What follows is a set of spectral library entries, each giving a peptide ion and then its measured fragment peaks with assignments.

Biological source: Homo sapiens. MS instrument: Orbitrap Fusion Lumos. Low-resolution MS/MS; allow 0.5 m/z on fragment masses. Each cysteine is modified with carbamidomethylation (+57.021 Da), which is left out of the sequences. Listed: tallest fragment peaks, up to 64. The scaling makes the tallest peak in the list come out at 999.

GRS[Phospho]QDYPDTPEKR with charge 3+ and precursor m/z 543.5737
122.1 200
129.1 199
136.1 554 <immonium Y>
147.2 149
175.0 188 <y1>
185.1 224
213.1 176
261.3 133
265.3 391 <y4(2+)>
303.3 303 <y2>
314.4 133
315.9 298 <y5(2+)>
322.7 132
371.6 173
372.6 186
380.1 161
411.3 188 <b4-98>
412.8 605
421.6 225 <y7(2+)>
422.3 418
429.1 134
431.5 152
432.3 199 <y3>
454.6 191
469.5 164
473.4 134
475.8 202
476.7 188
483.4 184
484.6 152
493.4 135
494.8 365
496.4 171
503.6 293 <y8(2+)>
511.2 999 <parent-98(3+)>
512.0 132
517.5 164
526.4 189
529.3 754 <y4>
530.4 427
534.8 256
538.0 398 <parent-18(3+)>
557.6 182
620.4 134
624.3 591 <b5>
625.3 291 <b5 iso1>
630.4 498 <y5>
631.4 352
649.8 152
672.8 154
684.8 137
689.4 158
714.1 191
745.4 333 <y6>
746.5 192 <y6 iso1>
760.5 152
787.4 580 <b6>
788.4 330 <b6 iso1>
825.3 189
842.4 305 <y7>
843.4 304
902.5 184
958.6 131
1000.5 139
Confidence: 99%

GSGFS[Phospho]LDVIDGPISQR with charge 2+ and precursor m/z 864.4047
120.1 158 <immonium F>
129.2 65
136.2 57
175.1 181 <y1>
212.2 59
247.1 48
256.1 62
267.3 47
298.2 86
303.2 97 <y2>
321.2 75 <a4>
341.2 56
349.3 86 <b4>
355.3 50
359.3 63
370.2 51
382.4 55
390.3 145 <y3>
397.3 75
400.3 54
418.3 49 <b5-98>
446.2 50
502.3 74
503.4 95 <y4>
513.2 56
523.1 70
525.1 77
528.3 52
531.3 200 <b6-98>
544.3 47
573.7 62
589.3 52
600.3 170 <y5>
625.4 72
627.1 58
628.3 117
640.4 50 <y6-17>
646.3 167 <b7-98>
657.4 999 <y6>
692.1 50
709.3 50
715.1 89 <y13-98(2+)>
717.5 85
726.4 47 <b7-18>
727.5 69
744.3 58 <b7>
745.4 207 <b8-98>
748.4 54
766.5 96
772.5 633 <y7>
777.7 53
815.6 118 <parent-98(2+)>
830.6 50
840.6 48
846.0 48
858.6 95 <b9-98>
885.6 539 <y8>
898.4 58
984.7 397 <y9>
1058.8 50
1099.7 496 <y10>
1204.7 55
1212.9 63
1281.8 90 <y12-98>
Confidence: 95%

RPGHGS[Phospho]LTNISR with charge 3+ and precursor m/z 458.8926
129.1 97 <a1>
175.1 238 <y1>
195.1 133
210.7 264
212.2 123
216.2 88
224.7 345 <b4(2+)>
239.1 98
245.2 99 <y2-17 or y4(2+)>
253.2 141 <b5(2+)>
254.1 200 <b2>
262.2 284 <y2>
278.8 124
287.7 519 <b6-98(2+)>
296.8 89
311.2 177 <b3>
321.2 115
330.2 901
336.7 121 <b6(2+)>
341.3 69
344.3 275 <b7-98(2+)>
369.2 67
371.3 72
372.4 88
375.3 229 <y3>
377.1 75
385.7 209
386.8 66
394.7 150 <b8-98(2+)>
396.8 75
400.6 132
406.3 72
409.8 227
411.5 91
414.4 208
415.3 83
420.4 934
426.3 999 <parent-98(3+)>
432.3 149
434.8 179 <b8-18(2+)>
446.5 68
448.2 200
449.6 83
451.8 102 <b9-98(2+)>
453.2 80 <parent-18(3+)>
471.4 77 <y4-18>
472.2 125
483.6 79
487.2 72
489.3 756 <y4>
494.8 88
500.2 67
505.3 99 <b5>
522.4 76
574.4 250
583.2 72
590.4 671 <y5>
600.3 69
601.3 88
659.4 87
687.5 115
703.5 132 <y6>
772.5 141 <y7-98>
829.5 176 <y8-98>
Confidence: 99%

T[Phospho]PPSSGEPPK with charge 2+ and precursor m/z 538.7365
129.1 62 <y1-18>
147.2 17 <y1>
153.0 190
175.1 16
179.1 17
181.1 205 <b2-98>
195.1 18
214.8 22
226.3 26 <y2-18>
244.2 71 <y2>
278.3 165 <b3-98>
341.2 314 <y3>
365.3 17 <b4-98>
399.7 69 <y8(2+)>
412.7 24
428.9 42
435.2 38 <a4>
440.9 116
448.3 304 <y9(2+)>
449.9 17
452.5 20
458.1 20
467.3 31
468.2 22
471.5 21
473.7 52
474.8 32
480.9 119
481.8 19
487.9 22
489.8 999 <parent-98(2+)>
490.5 31
491.6 21
494.6 20
496.2 18
498.4 17
500.3 82
506.2 293
507.5 22
508.7 19
509.4 20
512.0 28
514.3 17
524.2 22
527.4 17
529.9 39 <parent-18(2+)>
532.9 19
555.4 44
614.4 39 <y6>
620.3 16
633.5 21
636.3 21
638.3 174 <b7-98>
645.3 22
660.4 17
690.8 22
694.8 29
701.4 162 <y7>
702.6 25 <y7 iso1>
711.7 81
735.4 26 <b8-98>
780.4 18
798.5 545 <y8>
895.5 70 <y9>
Confidence: 99%